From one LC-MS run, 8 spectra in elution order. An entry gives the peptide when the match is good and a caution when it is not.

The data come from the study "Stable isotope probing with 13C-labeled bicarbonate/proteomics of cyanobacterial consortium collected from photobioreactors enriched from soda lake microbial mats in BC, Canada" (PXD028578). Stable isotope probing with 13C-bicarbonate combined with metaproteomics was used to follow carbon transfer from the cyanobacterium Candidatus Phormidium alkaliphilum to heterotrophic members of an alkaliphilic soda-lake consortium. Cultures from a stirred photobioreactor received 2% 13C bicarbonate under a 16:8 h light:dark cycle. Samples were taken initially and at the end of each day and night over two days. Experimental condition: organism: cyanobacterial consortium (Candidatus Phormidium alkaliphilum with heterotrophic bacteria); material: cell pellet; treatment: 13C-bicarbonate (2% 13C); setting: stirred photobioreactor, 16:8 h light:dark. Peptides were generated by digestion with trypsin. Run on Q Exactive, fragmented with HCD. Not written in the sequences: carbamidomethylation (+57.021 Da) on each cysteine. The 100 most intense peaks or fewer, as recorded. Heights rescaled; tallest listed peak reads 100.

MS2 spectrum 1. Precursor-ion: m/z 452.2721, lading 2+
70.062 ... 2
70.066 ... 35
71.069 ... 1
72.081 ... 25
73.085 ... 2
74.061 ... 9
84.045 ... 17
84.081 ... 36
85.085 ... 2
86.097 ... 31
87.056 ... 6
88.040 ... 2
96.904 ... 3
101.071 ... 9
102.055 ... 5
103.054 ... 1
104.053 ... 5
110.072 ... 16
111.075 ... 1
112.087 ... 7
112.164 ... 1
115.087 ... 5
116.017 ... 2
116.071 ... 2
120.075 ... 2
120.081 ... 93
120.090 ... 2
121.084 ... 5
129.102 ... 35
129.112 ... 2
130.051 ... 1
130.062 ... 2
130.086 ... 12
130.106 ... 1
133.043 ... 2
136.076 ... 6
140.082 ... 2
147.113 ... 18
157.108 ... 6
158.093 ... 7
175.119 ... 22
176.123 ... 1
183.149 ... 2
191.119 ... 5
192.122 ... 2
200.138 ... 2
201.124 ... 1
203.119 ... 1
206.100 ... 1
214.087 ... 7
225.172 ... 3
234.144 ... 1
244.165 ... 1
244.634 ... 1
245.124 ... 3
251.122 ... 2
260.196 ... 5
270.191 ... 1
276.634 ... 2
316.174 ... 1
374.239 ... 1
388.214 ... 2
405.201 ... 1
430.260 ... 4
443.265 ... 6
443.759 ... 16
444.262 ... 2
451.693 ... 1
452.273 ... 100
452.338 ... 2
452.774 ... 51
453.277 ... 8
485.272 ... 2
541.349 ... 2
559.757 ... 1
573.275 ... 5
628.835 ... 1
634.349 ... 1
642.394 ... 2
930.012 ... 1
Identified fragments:
y1 +R 175.119
y6 634.349
b2 +RI 270.191
b5 +TGL 541.349
b6 +T 642.394
y1-H2O 157.108
y1-NH3 158.093
y2-NH3 245.124
a1 129.112
p-H2O++ 443.265
p-NH3++ 443.759
p++ 452.273
imm T 74.061
imm L/I 86.097
imm R-NH3 112.087
y1 M+1 176.123
p-NH3++ M+1 444.262
p++ M+1 452.774
p++ M+2 453.277
Call: RITGLTSR
Conf.: 0.50

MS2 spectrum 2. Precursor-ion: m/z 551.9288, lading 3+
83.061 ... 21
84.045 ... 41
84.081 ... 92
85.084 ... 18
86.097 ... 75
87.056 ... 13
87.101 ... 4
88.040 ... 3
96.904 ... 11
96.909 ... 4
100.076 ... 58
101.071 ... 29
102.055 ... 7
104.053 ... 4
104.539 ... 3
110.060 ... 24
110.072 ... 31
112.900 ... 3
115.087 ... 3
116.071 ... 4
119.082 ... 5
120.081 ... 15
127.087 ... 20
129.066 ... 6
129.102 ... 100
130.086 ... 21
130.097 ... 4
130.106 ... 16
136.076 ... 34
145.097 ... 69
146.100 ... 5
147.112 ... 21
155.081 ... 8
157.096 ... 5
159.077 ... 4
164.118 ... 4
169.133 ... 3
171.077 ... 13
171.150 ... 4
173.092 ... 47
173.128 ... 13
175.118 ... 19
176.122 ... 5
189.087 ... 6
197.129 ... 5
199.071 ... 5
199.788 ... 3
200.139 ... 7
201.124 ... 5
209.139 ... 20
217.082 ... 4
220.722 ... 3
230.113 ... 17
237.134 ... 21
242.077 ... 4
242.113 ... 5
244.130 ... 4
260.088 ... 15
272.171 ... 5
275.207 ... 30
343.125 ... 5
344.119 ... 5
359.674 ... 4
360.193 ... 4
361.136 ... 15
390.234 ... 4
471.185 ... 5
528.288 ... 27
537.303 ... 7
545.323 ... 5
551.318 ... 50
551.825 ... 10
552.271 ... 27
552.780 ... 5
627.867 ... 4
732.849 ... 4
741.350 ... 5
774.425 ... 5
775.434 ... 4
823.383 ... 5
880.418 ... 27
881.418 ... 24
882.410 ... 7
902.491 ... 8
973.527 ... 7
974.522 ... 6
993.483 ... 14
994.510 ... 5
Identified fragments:
y1 +K 147.112
y2 +K 275.207
y3 +D 390.234
y4 +F 537.303
y7 +GND 823.383
y8 +G 880.418
y14++ 741.350
b2 +AT 173.092
y1-H2O 129.102
y1-NH3 130.086
b2-H2O 155.081
b3-H2O 242.113
a2 145.097
int(SGD-H2O) 242.077
int(SGD) 260.088
int(GGND) 344.119
int(TSGD) 361.136
imm Q-NH3 84.045
imm K-NH3 84.081
imm L/I 86.097
imm N 87.056
imm D 88.040
imm Q 101.071
imm F 120.081
imm K-NH3 M+1 85.084
imm L/I M+1 87.101
y1-H2O M+1 130.106
a2 M+1 146.100
y8 M+1 881.418
Call: ATSGDTQLGGNDFDKK
Conf.: 0.99

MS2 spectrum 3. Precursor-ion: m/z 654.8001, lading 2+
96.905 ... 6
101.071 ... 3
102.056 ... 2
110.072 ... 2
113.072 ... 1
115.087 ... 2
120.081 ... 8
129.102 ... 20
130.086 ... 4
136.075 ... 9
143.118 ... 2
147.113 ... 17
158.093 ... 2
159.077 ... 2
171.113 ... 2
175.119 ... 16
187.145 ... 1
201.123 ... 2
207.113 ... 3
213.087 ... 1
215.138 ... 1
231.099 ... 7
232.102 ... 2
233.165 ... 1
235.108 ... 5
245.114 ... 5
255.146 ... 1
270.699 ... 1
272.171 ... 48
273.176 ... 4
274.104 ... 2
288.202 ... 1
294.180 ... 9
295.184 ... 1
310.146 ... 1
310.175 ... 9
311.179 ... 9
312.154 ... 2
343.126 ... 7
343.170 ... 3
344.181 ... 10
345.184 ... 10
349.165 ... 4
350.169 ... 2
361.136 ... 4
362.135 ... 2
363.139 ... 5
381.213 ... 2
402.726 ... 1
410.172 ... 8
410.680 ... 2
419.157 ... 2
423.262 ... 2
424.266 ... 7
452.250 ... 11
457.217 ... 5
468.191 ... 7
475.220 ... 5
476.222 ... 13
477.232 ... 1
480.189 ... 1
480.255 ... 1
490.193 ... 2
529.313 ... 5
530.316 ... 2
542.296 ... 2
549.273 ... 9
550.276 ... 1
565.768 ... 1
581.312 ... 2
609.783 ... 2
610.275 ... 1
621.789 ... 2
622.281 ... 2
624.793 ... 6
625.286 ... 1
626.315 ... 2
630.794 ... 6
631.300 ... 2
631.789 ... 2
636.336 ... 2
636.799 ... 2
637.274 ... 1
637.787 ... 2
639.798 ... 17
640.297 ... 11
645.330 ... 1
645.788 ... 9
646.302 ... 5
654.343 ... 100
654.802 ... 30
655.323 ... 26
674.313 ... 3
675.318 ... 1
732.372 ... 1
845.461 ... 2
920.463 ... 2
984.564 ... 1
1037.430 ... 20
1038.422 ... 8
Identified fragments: -
Call: unidentified

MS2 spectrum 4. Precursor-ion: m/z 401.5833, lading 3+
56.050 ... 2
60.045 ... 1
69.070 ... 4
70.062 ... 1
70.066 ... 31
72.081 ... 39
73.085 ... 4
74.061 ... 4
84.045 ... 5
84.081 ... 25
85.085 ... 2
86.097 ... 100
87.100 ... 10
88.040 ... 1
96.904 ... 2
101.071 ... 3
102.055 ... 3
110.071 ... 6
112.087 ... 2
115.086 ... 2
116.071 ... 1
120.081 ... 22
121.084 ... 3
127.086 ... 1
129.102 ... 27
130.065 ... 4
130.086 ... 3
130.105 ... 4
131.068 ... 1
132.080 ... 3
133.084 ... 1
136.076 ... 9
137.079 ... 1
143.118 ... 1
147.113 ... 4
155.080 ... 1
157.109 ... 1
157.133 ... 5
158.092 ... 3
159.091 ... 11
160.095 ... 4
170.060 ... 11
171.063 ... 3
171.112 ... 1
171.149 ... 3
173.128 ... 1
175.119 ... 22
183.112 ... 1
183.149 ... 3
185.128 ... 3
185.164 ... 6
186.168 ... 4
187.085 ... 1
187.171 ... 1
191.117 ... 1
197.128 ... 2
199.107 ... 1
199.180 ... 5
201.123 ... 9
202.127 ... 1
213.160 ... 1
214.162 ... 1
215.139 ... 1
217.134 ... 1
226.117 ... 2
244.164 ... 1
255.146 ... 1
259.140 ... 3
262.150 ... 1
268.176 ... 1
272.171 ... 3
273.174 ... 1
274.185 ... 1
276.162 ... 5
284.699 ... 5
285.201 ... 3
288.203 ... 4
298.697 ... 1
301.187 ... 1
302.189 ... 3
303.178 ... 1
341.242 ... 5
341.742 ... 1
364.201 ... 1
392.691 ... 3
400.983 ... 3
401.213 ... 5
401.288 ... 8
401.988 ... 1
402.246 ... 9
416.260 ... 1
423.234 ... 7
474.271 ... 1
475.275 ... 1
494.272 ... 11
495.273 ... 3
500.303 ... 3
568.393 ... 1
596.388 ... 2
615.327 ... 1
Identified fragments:
y1 +R 175.119
y3 +FT 423.234
y4 +A 494.272
b5 596.388
b5++ 298.697
y1-H2O 157.109
y1-NH3 158.092
y2-NH3 259.140
b2-NH3 268.176
a5 568.393
int(IA-CO) 157.133
int(PT-CO) 171.112
int(IA) 185.128
int(TL-H2O) 197.128
int(PT) 199.107
int(TL) 215.139
imm P 70.066
imm T 74.061
imm K-NH3 84.081
imm L/I 86.097
imm R-NH3 112.087
imm F 120.081
imm K-NH3 M+1 85.085
imm L/I M+1 87.100
imm F M+1 121.084
y4 M+1 495.273
Call: KRPTLIAFTR
Conf.: 0.85

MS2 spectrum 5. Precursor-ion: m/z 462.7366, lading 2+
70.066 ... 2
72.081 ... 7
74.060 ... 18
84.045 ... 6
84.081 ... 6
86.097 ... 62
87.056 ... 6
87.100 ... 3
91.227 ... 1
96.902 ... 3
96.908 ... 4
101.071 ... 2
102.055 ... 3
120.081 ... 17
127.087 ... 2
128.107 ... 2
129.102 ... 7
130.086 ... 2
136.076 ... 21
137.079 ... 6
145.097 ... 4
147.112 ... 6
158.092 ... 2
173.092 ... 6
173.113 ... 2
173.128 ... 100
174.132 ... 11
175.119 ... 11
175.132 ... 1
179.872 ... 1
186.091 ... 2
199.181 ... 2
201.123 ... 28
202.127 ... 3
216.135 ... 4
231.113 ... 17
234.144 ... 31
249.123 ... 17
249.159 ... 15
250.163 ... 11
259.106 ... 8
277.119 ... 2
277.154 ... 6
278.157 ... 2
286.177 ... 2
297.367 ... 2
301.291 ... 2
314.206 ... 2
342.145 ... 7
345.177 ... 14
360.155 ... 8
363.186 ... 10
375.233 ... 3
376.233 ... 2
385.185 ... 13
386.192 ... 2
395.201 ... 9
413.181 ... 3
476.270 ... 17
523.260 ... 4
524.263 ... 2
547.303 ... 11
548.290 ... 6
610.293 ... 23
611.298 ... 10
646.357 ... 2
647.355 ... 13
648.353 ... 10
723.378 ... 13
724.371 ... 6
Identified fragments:
y1 +K 147.112
y2 +S 234.144
y3 +E 363.186
y4 +L 476.270
y5 +A 547.303
b2 +EF 277.119
y1-H2O 129.102
y1-NH3 130.086
y2-H2O 216.135
y3-H2O 345.177
b2-H2O 259.106
b3-H2O 360.155
a1 102.055
a2 249.123
int(TAL) 286.177
imm T 74.060
imm E-H2O 84.045
imm K-NH3 84.081
imm L/I 86.097
imm F 120.081
imm L/I M+1 87.100
Call: EFTALESK
Conf.: 0.98

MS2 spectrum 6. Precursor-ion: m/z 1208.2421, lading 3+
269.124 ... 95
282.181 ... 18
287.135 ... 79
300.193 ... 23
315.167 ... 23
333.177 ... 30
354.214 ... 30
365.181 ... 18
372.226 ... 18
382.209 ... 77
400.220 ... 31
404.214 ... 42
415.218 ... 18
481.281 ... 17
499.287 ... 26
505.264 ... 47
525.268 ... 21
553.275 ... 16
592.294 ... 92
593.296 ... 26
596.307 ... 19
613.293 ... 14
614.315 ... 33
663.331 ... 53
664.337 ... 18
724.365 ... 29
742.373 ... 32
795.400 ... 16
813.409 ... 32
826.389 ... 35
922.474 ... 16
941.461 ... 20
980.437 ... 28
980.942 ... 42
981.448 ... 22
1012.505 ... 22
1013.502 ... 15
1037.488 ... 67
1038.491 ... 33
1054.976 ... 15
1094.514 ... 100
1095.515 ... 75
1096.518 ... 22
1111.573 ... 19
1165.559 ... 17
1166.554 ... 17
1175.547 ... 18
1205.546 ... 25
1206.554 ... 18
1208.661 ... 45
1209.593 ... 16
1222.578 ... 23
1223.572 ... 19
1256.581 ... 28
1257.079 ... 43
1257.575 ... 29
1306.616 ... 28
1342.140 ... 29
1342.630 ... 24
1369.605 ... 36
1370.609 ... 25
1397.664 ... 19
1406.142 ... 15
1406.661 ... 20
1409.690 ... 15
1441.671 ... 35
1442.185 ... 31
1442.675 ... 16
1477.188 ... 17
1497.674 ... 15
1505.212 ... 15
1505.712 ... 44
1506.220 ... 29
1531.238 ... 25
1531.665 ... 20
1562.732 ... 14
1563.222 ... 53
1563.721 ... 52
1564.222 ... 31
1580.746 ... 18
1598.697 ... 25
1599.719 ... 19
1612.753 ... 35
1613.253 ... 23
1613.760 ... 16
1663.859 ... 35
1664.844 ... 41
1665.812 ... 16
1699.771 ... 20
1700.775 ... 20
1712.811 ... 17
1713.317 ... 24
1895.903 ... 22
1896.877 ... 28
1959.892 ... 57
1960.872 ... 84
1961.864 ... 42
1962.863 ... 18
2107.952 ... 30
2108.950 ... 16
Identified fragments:
y3 +EGK 333.177
y4 +A 404.214
y5 +T 505.264
y6 +S 592.294
y7 +A 663.331
y8 +Y 826.389
y10 +PN 1037.488
y11 +G 1094.514
y12 +Q 1222.578
y25++ 1397.664
b25++ 1342.140
y3-H2O 315.167
y12-NH3 1205.546
b6-NH3 613.293
b19-NH3++ 1012.505
b23-NH3++ 1256.581
int(GPN) 269.124
int(SLV-H2O) 282.181
int(SLV) 300.193
int(SLVD) 415.218
int(YNKF) 553.275
y6 M+1 593.296
y7 M+1 664.337
y10 M+1 1038.491
y11 M+1 1095.515
y11 M+2 1096.518
y12-NH3 M+1 1206.554
y12 M+1 1223.572
b23-NH3++ M+1 1257.079
b23-NH3++ M+2 1257.575
b25++ M+1 1342.630
Call: SQSLVDGAAQAVYNKFPYTTQMQGPNYASTAEGK
Conf.: 0.90

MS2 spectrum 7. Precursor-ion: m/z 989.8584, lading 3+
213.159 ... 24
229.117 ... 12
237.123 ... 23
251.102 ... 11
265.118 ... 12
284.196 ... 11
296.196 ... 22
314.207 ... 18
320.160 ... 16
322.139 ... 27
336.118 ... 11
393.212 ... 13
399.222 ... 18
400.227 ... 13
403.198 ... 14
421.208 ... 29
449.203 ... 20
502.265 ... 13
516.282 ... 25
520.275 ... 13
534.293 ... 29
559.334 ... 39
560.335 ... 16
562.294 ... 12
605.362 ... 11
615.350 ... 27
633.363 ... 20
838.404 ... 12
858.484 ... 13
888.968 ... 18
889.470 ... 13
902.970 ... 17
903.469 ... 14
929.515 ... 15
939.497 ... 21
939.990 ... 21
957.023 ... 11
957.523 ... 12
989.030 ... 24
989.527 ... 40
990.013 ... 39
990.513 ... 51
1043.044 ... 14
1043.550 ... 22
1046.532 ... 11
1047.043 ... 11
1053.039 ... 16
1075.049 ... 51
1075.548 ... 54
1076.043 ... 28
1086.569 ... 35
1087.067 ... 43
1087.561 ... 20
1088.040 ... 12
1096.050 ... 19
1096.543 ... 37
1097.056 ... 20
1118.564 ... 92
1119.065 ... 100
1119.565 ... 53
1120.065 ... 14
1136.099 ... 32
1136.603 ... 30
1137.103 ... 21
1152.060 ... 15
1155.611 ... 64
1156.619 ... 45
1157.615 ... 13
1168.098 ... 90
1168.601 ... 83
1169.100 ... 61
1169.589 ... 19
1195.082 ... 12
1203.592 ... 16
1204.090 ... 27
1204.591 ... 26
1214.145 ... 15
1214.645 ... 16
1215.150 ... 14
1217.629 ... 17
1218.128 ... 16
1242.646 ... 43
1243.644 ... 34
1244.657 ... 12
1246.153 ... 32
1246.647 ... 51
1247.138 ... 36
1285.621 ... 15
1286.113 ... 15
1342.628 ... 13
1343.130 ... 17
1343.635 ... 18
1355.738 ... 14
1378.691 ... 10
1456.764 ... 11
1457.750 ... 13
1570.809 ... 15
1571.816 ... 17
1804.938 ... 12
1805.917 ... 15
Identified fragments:
y15++ 888.968
y16++ +T 939.497
y18++ +DV 1046.532
y19++ +G 1075.049
y20++ +S 1118.564
y21++ +V 1168.098
y22++ +V 1217.629
y23++ +G 1246.153
b2 +LV 213.159
b3 +T 314.207
b5 +YG 534.293
b6 +V 633.363
y19-CH4SO++ 1043.044
y20-CH4SO++ 1086.569
y21-CH4SO++ 1136.099
y23-CH4SO++ 1214.145
b3-H2O 296.196
b5-H2O 516.282
b6-H2O 615.350
a6 605.362
int(IGL) 284.196
int(YGV) 320.160
int(TYG) 322.139
int(VTYG) 421.208
y15++ M+1 889.470
y19-CH4SO++ M+1 1043.550
y19++ M+1 1075.548
y19++ M+2 1076.043
y20-CH4SO++ M+1 1087.067
y20-CH4SO++ M+2 1087.561
y20++ M+1 1119.065
y20++ M+2 1119.565
y20++ M+3 1120.065
y21-CH4SO++ M+1 1136.603
y21-CH4SO++ M+2 1137.103
y21++ M+1 1168.601
y21++ M+2 1169.100
y23-CH4SO++ M+1 1214.645
y23-CH4SO++ M+2 1215.150
y22++ M+1 1218.128
y23++ M+1 1246.647
y23++ M+2 1247.138
Call: LVTYGVVSGDVTPIEEIGLVGVREM(ox)YR
Conf.: 0.90

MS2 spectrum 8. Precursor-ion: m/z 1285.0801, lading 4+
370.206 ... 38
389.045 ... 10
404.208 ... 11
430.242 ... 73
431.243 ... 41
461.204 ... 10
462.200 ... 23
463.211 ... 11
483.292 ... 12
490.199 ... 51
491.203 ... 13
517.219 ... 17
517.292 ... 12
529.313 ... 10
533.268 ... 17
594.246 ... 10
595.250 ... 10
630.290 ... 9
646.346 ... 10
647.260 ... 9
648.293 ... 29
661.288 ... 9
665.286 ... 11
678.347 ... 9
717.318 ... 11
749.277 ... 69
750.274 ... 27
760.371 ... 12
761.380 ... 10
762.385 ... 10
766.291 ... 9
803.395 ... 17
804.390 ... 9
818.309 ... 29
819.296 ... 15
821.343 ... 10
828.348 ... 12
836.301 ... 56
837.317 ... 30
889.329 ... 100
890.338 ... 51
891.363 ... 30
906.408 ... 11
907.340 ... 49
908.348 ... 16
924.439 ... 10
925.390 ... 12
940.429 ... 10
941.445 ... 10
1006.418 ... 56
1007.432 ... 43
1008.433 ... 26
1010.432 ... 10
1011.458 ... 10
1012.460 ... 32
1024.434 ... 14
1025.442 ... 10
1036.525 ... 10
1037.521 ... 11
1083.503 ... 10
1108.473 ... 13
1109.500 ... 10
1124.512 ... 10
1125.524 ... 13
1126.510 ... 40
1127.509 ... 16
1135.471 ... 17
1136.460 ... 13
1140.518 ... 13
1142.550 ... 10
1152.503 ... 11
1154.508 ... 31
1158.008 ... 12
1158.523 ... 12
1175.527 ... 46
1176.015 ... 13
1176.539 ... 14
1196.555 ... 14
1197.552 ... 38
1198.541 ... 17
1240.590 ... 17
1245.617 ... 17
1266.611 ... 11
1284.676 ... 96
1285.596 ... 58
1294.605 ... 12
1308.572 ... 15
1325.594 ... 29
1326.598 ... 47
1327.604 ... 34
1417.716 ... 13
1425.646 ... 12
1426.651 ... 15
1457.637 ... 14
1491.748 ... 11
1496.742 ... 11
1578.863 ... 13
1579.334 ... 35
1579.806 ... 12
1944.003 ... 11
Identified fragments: -
Call: no peptide assigned